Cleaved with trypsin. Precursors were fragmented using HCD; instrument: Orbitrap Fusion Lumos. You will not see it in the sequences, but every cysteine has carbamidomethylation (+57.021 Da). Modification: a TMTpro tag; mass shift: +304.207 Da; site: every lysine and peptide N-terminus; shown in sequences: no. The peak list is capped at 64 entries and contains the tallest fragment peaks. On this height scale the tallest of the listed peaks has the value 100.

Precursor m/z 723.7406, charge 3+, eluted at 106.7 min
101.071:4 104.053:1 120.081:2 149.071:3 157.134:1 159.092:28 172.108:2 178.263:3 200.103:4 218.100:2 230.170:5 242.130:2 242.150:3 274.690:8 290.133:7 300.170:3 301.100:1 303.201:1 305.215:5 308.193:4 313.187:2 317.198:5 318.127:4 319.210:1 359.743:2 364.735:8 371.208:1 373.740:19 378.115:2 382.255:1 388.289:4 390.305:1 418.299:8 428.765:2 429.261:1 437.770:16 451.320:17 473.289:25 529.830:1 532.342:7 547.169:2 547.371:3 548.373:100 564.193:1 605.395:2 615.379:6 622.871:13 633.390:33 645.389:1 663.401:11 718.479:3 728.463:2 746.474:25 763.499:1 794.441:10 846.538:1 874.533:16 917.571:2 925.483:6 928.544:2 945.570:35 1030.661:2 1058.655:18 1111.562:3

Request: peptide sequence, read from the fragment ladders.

The neutral mass is 2168.200 Da for the 3+ precursor at m/z 723.7406.

The y ions, taken from the C-terminus, build up from water plus a proton (19.018):
y1 451.320: +432.302 = K(+304.21)
y2 548.373: +97.053 = P
y3 663.401: +115.028 = D
y4 794.441: +131.040 = M
y5 925.483: +131.042 = M
y6 1111.562: +186.079 = W
Interval from the last y ion to the full peptide (MH+): 1057.65 = a gap of unknown composition

Reading the b ions from the N-terminus, with a proton (1.007) as the start:
b1 418.299: +417.292 = L/I with the terminal +304.21
b2 532.342: +114.043 = N
b3 633.390: +101.048 = T
b4 746.474: +113.084 = L/I
b5 874.533: +128.059 = Q
b6 945.570: +71.037 = A
b7 1058.655: +113.085 = L/I

The peptide in the match is INTLQAIWMMDPK, at 2168.198 Da by calculation. These steps cannot tell L from I.

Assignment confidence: almost certain, 99%
Labelled peaks: 101.071 Q immonium, 104.053 M immonium, 159.092 W immonium, 172.108 internal QA-CO, 200.103 internal QA, 242.150 internal LQ, 274.690 y2^2, 290.133 internal WM-CO, 300.170 internal IW, 305.215 whole tag, 313.187 internal LQA, 318.127 internal WM, 371.208 internal AIW, 378.115 internal MMD, 390.305 a1, 418.299 b1, 451.320 y1, 532.342 b2, 548.373 y2, 564.193 internal WMMD, 605.395 a3, 615.379 b3-H2O, 633.390 b3, 645.389 y3-H2O, 663.401 y3, 718.479 a4, 728.463 b4-H2O, 746.474 b4, 794.441 y4, 846.538 a5, 874.533 b5, 917.571 a6, 925.483 y5, 928.544 b6-NH3, 945.570 b6, 1030.661 a7, 1058.655 b7, 1111.562 y6